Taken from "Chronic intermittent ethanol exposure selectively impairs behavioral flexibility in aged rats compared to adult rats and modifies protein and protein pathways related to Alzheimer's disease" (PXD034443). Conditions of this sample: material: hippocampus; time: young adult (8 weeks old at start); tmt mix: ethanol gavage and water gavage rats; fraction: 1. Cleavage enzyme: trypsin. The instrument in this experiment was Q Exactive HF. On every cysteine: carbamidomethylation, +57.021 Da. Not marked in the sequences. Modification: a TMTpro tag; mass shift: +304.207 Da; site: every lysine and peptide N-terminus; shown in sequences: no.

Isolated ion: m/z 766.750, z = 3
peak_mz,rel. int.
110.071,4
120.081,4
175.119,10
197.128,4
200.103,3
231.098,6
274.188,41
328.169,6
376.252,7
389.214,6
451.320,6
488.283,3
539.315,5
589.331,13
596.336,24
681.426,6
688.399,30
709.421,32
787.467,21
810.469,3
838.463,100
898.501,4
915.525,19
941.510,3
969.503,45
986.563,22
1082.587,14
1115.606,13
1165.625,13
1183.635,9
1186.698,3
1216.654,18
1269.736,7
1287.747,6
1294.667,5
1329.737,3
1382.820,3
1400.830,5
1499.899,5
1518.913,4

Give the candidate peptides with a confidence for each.
AYGIEMLTEAQVVTVDVR
Match probability: 99%

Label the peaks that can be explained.
mz,ion
175.119,y1
274.188,y2
389.214,y3
488.283,y4
589.331,y5
688.399,y6
787.467,y7
915.525,y8
986.563,y9
1115.606,y10
1216.654,y11
1329.737,y12
376.252,b1
539.315,b2
596.336,b3
709.421,b4
838.463,b5
969.503,b6
1082.587,b7
1183.635,b8
898.501,y8-NH3
1165.625,b8-H2O
1294.667,b9-H2O
681.426,a4
810.469,a5
941.510,a6
200.103,int AQ
231.098,int TE

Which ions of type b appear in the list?
b1, b2, b3, b4, b5, b6, b7 and b8.